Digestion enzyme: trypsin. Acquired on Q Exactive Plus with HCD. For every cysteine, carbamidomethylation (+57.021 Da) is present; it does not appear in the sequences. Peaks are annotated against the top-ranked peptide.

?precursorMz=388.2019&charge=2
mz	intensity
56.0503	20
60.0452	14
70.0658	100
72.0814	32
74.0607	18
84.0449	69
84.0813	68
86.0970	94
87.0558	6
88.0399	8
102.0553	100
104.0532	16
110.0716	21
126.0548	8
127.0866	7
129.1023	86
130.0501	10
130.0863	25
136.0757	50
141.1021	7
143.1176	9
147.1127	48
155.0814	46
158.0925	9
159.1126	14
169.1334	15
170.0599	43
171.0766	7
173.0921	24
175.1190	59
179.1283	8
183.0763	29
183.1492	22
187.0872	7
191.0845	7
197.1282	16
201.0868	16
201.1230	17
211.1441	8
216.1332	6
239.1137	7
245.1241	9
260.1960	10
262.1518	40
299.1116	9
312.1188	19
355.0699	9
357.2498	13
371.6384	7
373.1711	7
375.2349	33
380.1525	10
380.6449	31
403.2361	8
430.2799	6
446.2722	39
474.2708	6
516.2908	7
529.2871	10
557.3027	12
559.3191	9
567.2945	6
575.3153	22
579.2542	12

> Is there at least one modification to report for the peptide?
No.

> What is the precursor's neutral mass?
The m/z less the proton mass (1.00728), all multiplied by 2, is 774.389 Da.

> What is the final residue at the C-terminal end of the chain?
Arginine (R).

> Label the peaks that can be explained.
y1+	175.1190
y2+	262.1518
y3+	375.2349
y4+	446.2722
y5+	575.3153
b2+	201.0868
y1-NH3+	158.0925
y2-NH3+	245.1241
y5-H2O+	557.3027
b2-H2O+	183.0763
b3-H2O+	312.1188
a1+	102.0553
a2+	173.0921
imm S	60.0452
imm E-H2O	84.0449
imm L/I	86.0970

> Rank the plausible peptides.
1. EAEALSR | 0.99